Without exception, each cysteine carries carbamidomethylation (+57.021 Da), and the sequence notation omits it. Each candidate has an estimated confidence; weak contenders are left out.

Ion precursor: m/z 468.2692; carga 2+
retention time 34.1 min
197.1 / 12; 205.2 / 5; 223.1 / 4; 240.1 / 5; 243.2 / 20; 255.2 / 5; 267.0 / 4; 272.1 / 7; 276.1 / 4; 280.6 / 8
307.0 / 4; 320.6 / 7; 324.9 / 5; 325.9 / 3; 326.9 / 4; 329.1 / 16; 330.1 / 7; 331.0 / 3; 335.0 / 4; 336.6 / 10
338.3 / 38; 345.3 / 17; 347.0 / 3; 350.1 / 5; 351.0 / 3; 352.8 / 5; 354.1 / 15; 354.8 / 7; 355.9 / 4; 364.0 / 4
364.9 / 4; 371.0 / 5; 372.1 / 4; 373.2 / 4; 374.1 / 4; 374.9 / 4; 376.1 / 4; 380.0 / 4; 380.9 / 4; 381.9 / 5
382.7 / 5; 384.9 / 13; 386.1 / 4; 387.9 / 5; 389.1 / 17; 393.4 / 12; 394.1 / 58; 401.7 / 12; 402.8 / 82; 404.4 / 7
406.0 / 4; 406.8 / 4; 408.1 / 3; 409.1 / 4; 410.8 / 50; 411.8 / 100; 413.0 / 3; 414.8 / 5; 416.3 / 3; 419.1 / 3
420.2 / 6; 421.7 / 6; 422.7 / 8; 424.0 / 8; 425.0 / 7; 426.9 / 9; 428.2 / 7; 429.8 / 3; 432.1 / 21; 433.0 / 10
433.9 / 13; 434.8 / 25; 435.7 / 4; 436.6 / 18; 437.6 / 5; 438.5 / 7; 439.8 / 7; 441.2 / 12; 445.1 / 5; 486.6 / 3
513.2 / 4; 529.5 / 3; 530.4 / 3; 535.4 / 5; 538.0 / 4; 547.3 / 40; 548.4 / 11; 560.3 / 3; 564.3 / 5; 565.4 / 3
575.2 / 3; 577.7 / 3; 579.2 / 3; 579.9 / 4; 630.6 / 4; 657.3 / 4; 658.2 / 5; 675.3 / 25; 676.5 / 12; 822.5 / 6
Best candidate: DRFKKEI [99%]
Share of listed intensity explained: 29%; Bonds covered: 6 of 6; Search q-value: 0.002; Protein's organism: Schizosaccharomyces pombe; Measured neutral mass: 934.524 Da
Fragment matches: 389.1 is y(3) | 410.8 is y(6)++ | 272.1 is b(2) | 419.1 is b(3) | 547.3 is b(4) | 675.3 is b(5) | 338.3 is b(5)++ | 402.8 is b(6)++ | 657.3 is b(5)-H2O | 548.4 is b(4) 13C | 676.5 is b(5) 13C

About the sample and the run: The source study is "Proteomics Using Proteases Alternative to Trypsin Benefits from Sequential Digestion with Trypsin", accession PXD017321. Taxonomy: Schizosaccharomyces pombe OY26. Conditions of this sample: strain: oy26; material: whole cell lysate; extract: in-gel digest with AspN. Proteolysis was carried out with Asp-N. The peptide ions were fragmented by CID; the mass spectrometer was LTQ Orbitrap Elite. Fragment m/z values are accurate only to about 0.5.